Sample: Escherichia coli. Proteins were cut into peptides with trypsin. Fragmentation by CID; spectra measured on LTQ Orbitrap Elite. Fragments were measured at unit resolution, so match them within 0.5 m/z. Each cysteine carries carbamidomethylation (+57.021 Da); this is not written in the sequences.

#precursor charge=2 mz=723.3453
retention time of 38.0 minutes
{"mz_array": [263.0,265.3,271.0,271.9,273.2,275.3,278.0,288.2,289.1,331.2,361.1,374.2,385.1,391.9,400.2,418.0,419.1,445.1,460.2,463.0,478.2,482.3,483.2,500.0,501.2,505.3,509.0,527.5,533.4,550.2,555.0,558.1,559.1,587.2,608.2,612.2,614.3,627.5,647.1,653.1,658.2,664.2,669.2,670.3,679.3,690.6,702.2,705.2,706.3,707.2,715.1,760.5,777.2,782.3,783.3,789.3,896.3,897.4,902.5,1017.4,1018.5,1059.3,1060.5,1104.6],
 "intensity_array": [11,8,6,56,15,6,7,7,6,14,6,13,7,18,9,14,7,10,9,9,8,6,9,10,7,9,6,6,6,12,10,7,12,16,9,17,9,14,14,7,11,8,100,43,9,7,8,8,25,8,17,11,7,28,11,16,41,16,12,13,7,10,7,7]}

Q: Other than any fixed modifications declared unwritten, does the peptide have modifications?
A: No, none.

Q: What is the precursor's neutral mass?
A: Multiplying (m/z − 1.00728) by 2 gives a neutral mass of 1444.676 Da.

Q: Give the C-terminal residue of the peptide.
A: It is arginine (R).

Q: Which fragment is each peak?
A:
418.0 → y3 +NER
555.0 → y4 +H
612.2 → y5 +G
669.2 → y6 +G
782.3 → y7 +I
896.3 → y8 +N
1059.3 → y9 +Y
550.2 → b5
664.2 → b6 +N
777.2 → b7 +I
400.2 → y3-18
647.1 → b6-17
670.3 → y6 M+1
783.3 → y7 M+1
897.4 → y8 M+1

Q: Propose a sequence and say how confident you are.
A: VGETYNIGGHNER
Probability correct: 0.99

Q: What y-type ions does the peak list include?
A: y3, y4, y5, y6, y7, y8 and y9.

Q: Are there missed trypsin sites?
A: None present.

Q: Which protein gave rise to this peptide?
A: dTDP-glucose 4,6-dehydratase 2 (rffG, P27830), residues 245 to 257.